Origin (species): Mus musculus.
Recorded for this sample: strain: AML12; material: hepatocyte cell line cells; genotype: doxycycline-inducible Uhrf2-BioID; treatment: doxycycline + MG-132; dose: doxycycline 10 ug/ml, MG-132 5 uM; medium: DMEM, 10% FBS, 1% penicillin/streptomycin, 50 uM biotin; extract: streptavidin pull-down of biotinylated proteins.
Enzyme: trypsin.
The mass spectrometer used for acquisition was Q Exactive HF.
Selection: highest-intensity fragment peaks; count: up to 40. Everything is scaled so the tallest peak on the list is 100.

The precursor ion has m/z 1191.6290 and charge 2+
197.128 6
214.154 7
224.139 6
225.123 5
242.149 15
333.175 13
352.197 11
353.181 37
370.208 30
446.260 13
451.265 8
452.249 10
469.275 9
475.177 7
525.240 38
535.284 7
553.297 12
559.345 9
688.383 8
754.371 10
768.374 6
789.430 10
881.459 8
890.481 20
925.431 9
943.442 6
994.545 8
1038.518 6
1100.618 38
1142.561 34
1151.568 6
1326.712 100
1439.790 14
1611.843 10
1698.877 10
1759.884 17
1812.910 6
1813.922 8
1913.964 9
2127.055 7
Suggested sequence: QLQVTNSGDIPEPITTEILGEK
Match confidence: 99%
Elemental formula: C103H172N26O38; Precursor error: +4.6 ppm; Share of listed intensity explained: 76%; Backbone bonds with an ion: 15 of 21; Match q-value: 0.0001; Protein's organism: Mus musculus; Precursor neutral mass: 2381.243 Da
Peak labels:
* 333.175 = y3
* 446.260 = y4
* 559.345 = y5
* 688.383 = y6
* 789.430 = y7
* 890.481 = y8
* 1100.618 = y10
* 1326.712 = y12
* 1439.790 = y13
* 1611.843 = y15
* 1698.877 = y16
* 1812.910 = y17
* 1913.964 = y18
* 242.149 = b2
* 370.208 = b3
* 469.275 = b4
* 943.442 = b9
* 224.139 = b2-H2O
* 225.123 = b2-NH3
* 352.197 = b3-H2O
* 353.181 = b3-NH3
* 451.265 = b4-H2O
* 452.249 = b4-NH3
* 553.297 = b5-NH3
* 754.371 = b7-NH3
* 925.431 = b9-H2O
* 1038.518 = b10-H2O
* 214.154 = a2
* 1813.922 = y17 iso1